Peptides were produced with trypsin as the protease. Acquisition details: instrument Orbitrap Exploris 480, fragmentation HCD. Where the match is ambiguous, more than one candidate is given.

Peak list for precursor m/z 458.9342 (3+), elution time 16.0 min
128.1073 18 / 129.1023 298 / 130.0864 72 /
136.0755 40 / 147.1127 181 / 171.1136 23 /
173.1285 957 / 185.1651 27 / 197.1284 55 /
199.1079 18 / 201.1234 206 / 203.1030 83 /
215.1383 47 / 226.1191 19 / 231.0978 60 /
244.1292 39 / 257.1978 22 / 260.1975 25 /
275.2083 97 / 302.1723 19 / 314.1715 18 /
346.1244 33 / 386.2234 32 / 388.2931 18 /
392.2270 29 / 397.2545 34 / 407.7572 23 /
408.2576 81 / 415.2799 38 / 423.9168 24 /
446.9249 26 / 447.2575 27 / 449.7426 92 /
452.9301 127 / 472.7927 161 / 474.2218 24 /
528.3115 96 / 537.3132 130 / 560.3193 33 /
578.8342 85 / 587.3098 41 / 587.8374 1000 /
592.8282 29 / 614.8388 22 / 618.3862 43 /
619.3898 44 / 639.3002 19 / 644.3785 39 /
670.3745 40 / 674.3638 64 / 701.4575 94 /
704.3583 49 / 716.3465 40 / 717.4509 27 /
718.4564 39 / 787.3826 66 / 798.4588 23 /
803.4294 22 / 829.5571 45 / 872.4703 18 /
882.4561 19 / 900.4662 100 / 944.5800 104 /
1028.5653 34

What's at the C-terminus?
Lysine [K].

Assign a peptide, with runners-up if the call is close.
{"SLTEDKLEAIKK": "secure"}

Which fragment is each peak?
y1: 147.1127
y2: 275.2083
y3: 388.2931
y6: 701.4575
y7: 829.5571
y7²⁺: 415.2799
y8: 944.5800
y8²⁺: 472.7927
y9²⁺: 537.3132
y10²⁺: 587.8374
y10³⁺: 392.2270
y11²⁺: 644.3785
b2: 201.1234
b3: 302.1723
b11²⁺: 614.8388
y1-H2O: 129.1023
y1-NH3: 130.0864
y2-H2O: 257.1978
y9-H2O²⁺: 528.3115
y10-H2O²⁺: 578.8342
a2: 173.1285
p-H2O³⁺: 452.9301
internal LT-H2O: 197.1284
internal TE-CO: 203.1030
internal LT: 215.1383
internal TE: 231.0978
internal DK: 244.1292
internal LEA: 314.1715
internal TED: 346.1244
internal TEDK: 474.2218